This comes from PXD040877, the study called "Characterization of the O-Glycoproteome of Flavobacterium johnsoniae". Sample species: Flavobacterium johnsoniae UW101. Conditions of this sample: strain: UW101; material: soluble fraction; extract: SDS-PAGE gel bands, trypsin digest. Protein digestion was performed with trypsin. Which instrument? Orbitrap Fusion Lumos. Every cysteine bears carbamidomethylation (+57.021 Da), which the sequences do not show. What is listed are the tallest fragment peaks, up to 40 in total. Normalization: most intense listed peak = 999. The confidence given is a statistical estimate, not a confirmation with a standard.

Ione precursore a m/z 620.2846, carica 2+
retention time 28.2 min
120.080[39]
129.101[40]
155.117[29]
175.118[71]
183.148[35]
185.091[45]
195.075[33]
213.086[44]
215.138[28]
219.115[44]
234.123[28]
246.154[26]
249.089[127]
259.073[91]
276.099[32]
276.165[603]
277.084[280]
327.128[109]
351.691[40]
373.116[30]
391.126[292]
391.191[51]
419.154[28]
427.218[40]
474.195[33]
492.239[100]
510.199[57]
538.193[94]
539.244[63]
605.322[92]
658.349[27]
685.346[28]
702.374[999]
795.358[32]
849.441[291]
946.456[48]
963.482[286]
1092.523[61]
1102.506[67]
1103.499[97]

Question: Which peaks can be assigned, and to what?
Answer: 175.12 y1+, 276.17 y2+, 391.19 y3+, 492.24 y4+, 605.32 y5+, 702.37 y6+, 351.69 y6++, 849.44 y7+, 963.48 y8+, 1092.52 y9+, 277.08 b2+, 391.13 b3+, 538.19 b4+, 685.35 y6-NH3+, 946.46 y8-NH3+, 213.09 b2-CH4SO+, 259.07 b2-H2O+, 327.13 b3-CH4SO+, 373.12 b3-H2O+, 474.20 b4-CH4SO+, 249.09 a2+, 510.20 a4+, 215.14 int IT, 427.22 int PITD, 120.08 F immonium

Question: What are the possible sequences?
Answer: M[+15.9949]ENFPITDTR [99%]

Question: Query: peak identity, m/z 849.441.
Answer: m/z 849.441 represents y7+, namely the last 7 residues (FPITDTR), charge 1+.

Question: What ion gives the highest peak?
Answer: The ion observed at m/z 702.374 is y6+. It represents the last 6 residues (PITDTR), charge 1+.